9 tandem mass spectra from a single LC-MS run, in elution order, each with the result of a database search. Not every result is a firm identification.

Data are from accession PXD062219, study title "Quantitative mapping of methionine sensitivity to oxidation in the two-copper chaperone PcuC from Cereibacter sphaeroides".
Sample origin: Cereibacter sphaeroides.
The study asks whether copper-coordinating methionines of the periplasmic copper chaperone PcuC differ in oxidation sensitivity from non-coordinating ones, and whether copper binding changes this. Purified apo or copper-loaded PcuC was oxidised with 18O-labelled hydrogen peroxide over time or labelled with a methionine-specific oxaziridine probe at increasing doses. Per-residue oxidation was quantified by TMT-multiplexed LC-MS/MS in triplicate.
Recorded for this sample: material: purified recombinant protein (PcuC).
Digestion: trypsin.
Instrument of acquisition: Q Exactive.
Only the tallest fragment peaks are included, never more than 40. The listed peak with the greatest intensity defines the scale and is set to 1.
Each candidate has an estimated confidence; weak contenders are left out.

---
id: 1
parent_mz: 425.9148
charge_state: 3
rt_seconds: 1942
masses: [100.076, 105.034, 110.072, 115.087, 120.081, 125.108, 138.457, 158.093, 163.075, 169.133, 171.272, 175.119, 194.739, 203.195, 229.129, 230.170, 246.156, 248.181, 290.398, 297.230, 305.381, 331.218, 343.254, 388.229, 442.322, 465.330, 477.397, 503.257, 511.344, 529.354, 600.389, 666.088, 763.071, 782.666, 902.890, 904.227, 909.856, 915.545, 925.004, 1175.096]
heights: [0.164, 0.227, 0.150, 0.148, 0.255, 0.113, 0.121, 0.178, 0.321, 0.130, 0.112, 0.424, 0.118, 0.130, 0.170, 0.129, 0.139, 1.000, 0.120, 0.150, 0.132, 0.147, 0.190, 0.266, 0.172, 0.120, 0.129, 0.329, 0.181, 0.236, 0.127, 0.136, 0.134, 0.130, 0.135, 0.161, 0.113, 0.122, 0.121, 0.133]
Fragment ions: 175.119 -> y1 +R, 246.156 -> y2 +A, 388.229 -> y4 +AA, 503.257 -> y5 +D, 343.254 -> b1 +(tmt)-L, 442.322 -> b2 +V, 529.354 -> b3 +S, 600.389 -> b4 +A, 158.093 -> y1-NH3, 229.129 -> y2-NH3, 511.344 -> b3-H2O, 230.170 -> intact tag
Best candidate: (tmt)-LVSAATDAAAR at M+1 (confidence 99%)
Elemental formula: C51[13C]4H96N15[15N]O18
Explained intensity: 34%

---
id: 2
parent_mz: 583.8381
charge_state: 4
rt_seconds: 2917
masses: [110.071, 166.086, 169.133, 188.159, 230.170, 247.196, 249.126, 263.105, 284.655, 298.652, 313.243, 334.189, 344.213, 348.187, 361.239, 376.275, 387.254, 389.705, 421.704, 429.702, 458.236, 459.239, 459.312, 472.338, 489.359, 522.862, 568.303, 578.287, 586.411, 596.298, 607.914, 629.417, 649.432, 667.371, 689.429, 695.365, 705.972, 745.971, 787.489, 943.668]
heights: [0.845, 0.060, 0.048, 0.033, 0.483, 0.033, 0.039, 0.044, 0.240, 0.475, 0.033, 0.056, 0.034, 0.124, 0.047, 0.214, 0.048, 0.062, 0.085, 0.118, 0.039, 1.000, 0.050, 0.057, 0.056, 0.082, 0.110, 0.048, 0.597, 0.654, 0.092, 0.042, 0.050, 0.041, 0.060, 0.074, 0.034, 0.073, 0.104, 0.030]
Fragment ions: 376.275 -> y1 +K(tmt), 489.359 -> y2 +L, 586.411 -> y3 +P, 943.668 -> y4 +K(tmt), 472.338 -> y4^2, 522.862 -> y5^2 +T, 607.914 -> y7^2 +GL, 344.213 -> b2 +(tmt)-GG, 459.239 -> b3 +D, 596.298 -> b4 +H, 298.652 -> b4^2, 695.365 -> b5 +V, 348.187 -> b5^2, 429.702 -> b6^2 +M(diox), 578.287 -> b4-H2O, 568.303 -> a4, 667.371 -> a5, 263.105 -> VM(diox) internal, 459.312 -> TK(tmt) internal, 629.417 -> GLTK(tmt) internal, 110.071 -> Imm-H, 230.170 -> intact tag
Best candidate: (tmt)-GGDHVM(diox)LM(ox)GLTK(tmt)PLK(tmt) (confidence 90%)
Elemental formula: C94[13C]12H181N22[15N]3O28S2
Explained intensity: 82%

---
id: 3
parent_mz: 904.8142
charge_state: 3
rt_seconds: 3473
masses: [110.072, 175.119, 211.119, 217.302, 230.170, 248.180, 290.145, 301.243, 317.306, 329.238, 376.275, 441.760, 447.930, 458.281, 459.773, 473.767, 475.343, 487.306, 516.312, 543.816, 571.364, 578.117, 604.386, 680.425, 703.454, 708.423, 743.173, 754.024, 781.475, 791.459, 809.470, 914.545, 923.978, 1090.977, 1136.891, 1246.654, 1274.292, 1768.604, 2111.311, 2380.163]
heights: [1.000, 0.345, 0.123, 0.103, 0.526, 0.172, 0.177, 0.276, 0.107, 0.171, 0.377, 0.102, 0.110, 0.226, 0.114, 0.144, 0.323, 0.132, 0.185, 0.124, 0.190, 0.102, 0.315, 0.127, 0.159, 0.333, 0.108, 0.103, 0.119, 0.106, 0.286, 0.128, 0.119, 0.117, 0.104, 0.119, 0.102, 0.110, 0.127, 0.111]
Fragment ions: 376.275 -> y1 +K(tmt), 475.343 -> y2 +V, 604.386 -> y3 +E, 703.454 -> y4 +V, 329.238 -> b1 +(tmt)-V, 458.281 -> b2 +E, 571.364 -> b3 +L, 708.423 -> b4 +H, 809.470 -> b5 +T, 473.767 -> b6^2 +H, 791.459 -> b5-H2O, 301.243 -> a1, 680.425 -> a4, 781.475 -> a5, 110.072 -> Imm-H, 230.170 -> intact tag
Best candidate: (tmt)-VELHTHLAGQ(deam)DGIM(ox)QMVEVK(tmt) at M+2 (confidence 50%); else (tmt)-VELHTHLAGQDGIM(ox)Q(deam)MVEVK(tmt) at M+2 (confidence 30%); else (tmt)-VELHTHLAGQDGIM(ox)QMVEVK(tmt) at M+3 (confidence 5%); else other (confidence 15%)

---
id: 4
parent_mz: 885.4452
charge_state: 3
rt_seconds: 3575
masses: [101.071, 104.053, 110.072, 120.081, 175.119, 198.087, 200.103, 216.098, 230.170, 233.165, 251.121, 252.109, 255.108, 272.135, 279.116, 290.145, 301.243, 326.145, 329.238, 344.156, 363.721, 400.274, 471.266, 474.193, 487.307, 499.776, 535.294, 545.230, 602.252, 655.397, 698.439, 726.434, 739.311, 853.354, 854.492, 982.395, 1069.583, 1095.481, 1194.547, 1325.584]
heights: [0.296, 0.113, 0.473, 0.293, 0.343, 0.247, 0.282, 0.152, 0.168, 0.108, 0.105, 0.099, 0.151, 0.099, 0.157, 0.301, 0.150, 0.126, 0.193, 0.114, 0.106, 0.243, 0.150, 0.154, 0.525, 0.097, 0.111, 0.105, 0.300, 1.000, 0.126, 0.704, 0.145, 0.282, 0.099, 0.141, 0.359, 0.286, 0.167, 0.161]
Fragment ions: 175.119 -> y1 +R, 290.145 -> y2 +D, 474.193 -> y4 +S(-h2o)D, 545.230 -> y5 +A, 602.252 -> y6 +G, 739.311 -> y7 +H, 853.354 -> y8 +N, 982.395 -> y9 +E, 1095.481 -> y10 +I, 1194.547 -> y11 +V, 1325.584 -> y12 +M, 329.238 -> b1 +(tmt)-V, 400.274 -> b2 +A, 487.307 -> b3 +S, 655.397 -> b5 +PA, 726.434 -> b6 +A, 854.492 -> b7 +Q, 1069.583 -> b10 +SGA, 272.135 -> y2-H2O, 301.243 -> a1, 698.439 -> a6, 198.087 -> GAS(-h2o) internal, 200.103 -> AQ internal, 216.098 -> QS internal, 251.121 -> FM-CO internal, 252.109 -> NH internal, 279.116 -> FM internal, 344.156 -> AQSG internal, 101.071 -> Imm-Q, 104.053 -> Imm-M, 110.072 -> Imm-H, 120.081 -> Imm-F, 230.170 -> intact tag
Best candidate: (tmt)-VASPAAQSGAIFMVIENHGAS(-h2o)DDR (confidence 40%); else (tmt)-VASPAAQSGAIFMVIENHGASD(-h2o)DR (confidence 30%); else (tmt)-VASPAAQSGAIFMVIENHGASDD(-h2o)R (confidence 20%)

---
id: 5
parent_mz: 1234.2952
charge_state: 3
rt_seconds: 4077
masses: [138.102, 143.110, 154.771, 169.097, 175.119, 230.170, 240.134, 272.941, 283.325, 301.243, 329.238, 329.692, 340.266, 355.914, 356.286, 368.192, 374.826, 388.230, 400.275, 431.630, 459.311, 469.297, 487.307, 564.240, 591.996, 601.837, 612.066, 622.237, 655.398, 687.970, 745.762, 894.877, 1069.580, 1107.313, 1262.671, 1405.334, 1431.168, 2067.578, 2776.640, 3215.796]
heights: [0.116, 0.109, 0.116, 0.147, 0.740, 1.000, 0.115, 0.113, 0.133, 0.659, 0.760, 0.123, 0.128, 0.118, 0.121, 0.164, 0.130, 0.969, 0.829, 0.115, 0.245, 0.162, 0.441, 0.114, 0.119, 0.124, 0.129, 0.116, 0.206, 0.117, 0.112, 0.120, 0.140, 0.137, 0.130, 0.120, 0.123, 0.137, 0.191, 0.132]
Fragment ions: 175.119 -> y1 +R, 388.230 -> y4 +AAA, 329.238 -> b1 +(tmt)-V, 400.275 -> b2 +A, 487.307 -> b3 +S, 655.398 -> b5 +PA, 1069.580 -> b10, 469.297 -> b3-H2O, 301.243 -> a1, 459.311 -> a3, 169.097 -> PA internal, 240.134 -> PAA internal, 368.192 -> PAAQ internal, 230.170 -> intact tag
Best candidate: (tmt)-VASPAAQSGAIFMVIENHGASDDRLVSAATDAAAR at M+2 (confidence 45%); else (tmt)-VASPAAQSGAIFMVIEN(deam)HGASDDRLVSAATDAAAR at M+1 (confidence 15%); else other (confidence 40%)

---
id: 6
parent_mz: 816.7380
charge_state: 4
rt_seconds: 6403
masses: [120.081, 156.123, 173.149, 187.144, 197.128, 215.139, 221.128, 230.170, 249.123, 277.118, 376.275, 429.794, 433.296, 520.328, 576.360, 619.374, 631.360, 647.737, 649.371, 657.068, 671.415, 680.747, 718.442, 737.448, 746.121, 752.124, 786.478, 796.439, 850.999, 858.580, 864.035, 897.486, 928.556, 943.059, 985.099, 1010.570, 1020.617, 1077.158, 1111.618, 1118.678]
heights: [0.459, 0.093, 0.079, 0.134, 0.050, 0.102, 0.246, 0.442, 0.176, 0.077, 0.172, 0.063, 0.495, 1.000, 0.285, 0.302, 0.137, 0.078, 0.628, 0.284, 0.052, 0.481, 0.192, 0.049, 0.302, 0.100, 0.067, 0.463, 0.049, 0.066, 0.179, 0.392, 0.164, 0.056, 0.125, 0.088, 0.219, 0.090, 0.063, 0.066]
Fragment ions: 376.275 -> y1 +K(tmt), 433.296 -> y2 +G, 520.328 -> y3 +S, 649.371 -> y4 +E, 796.439 -> y5 +F, 897.486 -> y6 +T, 1010.570 -> y7 +L, 1111.618 -> y8 +T, 858.580 -> b4, 429.794 -> b4^2, 864.035 -> b10^2, 576.360 -> b10^3, 928.556 -> b11^2 +E, 619.374 -> b11^3, 985.099 -> b12^2 +I, 657.068 -> b12^3, 1020.617 -> b13^2 +A, 680.747 -> b13^3, 1077.158 -> b14^2 +L, 718.442 -> b14^3, 752.124 -> b15^3 +T, 631.360 -> y4-H2O, 1118.678 -> b15-H2O^2, 187.144 -> LT-CO internal, 197.128 -> LT-H2O internal, 215.139 -> LT internal, 221.128 -> TF-CO internal, 249.123 -> TF internal, 277.118 -> FE internal, 120.081 -> Imm-F, 230.170 -> intact tag
Best candidate: (tmt)-GLTK(tmt)PLK(tmt)EGDEIALTLTFESGK(tmt) (confidence 99%)
Elemental formula: C137[13C]16H255N29[15N]4O43
Explained intensity: 90%

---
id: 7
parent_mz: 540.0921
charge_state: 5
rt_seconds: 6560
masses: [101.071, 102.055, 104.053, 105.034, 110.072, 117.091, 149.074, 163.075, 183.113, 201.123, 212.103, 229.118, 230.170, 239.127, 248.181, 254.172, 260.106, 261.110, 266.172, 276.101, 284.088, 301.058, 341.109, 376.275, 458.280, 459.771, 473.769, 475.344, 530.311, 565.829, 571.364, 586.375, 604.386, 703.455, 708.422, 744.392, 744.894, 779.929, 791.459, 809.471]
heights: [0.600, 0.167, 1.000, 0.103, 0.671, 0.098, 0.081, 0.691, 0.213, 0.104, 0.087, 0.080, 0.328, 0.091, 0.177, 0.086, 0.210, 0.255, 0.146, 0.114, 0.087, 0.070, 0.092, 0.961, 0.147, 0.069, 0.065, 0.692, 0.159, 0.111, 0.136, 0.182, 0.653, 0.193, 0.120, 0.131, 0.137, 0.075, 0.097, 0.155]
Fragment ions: 376.275 -> y1 +K(tmt), 475.344 -> y2 +V, 604.386 -> y3 +E, 703.455 -> y4 +V, 458.280 -> b2 +(tmt)-VE, 571.364 -> b3 +L, 708.422 -> b4 +H, 809.471 -> b5 +T, 473.769 -> b6^2 +H, 530.311 -> b7^2 +L, 565.829 -> b8^2 +A, 744.392 -> b12^2, 586.375 -> y3-H2O, 791.459 -> b5-H2O, 201.123 -> VE-CO internal, 229.118 -> VE internal, 260.106 -> QM internal, 276.101 -> M(ox)Q internal, 101.071 -> Imm-Q, 102.055 -> Imm-E, 104.053 -> Imm-M, 110.072 -> Imm-H, 230.170 -> intact tag, 744.894 -> b12^2+i
Best candidate: (tmt)-VELHTHLAGQDGVM(ox)QMVEVK(tmt) at M+1 (confidence 60%); else (tmt)-VELHTHLAGQDGVMQM(ox)VEVK(tmt) at M+1 (confidence 40%)

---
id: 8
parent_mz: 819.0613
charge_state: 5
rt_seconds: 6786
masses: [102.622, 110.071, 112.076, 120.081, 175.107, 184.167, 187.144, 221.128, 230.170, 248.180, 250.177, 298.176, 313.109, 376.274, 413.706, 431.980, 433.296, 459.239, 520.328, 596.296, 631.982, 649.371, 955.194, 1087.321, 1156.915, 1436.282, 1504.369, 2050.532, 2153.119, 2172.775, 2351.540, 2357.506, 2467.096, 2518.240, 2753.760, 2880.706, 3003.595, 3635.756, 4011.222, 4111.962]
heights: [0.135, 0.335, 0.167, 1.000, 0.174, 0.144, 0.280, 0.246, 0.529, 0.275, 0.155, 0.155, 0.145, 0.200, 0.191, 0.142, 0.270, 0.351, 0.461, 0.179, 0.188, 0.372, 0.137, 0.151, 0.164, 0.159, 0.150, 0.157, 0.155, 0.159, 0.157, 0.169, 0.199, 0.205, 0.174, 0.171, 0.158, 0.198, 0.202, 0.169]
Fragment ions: 376.274 -> y1 +K(tmt), 433.296 -> y2 +G, 520.328 -> y3 +S, 649.371 -> y4 +E, 459.239 -> b3 +(tmt)-GGD, 596.296 -> b4 +H, 413.706 -> b6^2 +VM, 110.071 -> Imm-H, 120.081 -> Imm-F, 230.170 -> intact tag
Best candidate: (tmt)-GGDHVMLM(ox)GLAK(tmt)PLK(tmt)EGDEIALTLTFESGK(tmt) at M+1 (confidence 55%); else other (confidence 45%)

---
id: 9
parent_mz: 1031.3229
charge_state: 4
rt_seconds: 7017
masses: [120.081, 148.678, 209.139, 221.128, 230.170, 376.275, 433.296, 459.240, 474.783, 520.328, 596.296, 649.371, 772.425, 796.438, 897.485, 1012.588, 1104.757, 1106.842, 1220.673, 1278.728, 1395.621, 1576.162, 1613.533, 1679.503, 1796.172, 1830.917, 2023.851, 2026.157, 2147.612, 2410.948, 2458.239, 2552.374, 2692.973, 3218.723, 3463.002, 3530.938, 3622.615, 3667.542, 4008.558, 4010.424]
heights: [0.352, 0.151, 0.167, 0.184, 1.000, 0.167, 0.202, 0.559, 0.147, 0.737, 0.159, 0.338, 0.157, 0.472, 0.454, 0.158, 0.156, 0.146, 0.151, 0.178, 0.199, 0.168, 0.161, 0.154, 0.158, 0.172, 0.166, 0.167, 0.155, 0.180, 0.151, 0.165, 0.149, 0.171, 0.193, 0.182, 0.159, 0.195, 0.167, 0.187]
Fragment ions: 376.275 -> y1 +K(tmt), 433.296 -> y2 +G, 520.328 -> y3 +S, 649.371 -> y4 +E, 796.438 -> y5 +F, 897.485 -> y6 +T, 459.240 -> b3 +(tmt)-GGD, 596.296 -> b4 +H, 120.081 -> Imm-F, 230.170 -> intact tag
Best candidate: (tmt)-GGDHVM(ox)LMGLTK(tmt)PLK(tmt)EGDEIALTLTFESGK(tmt) at M+2 (confidence 55%); else (tmt)-GGDHVMLM(ox)GLTK(tmt)PLK(tmt)EGDEIALTLTFESGK(tmt) at M+2 (confidence 35%)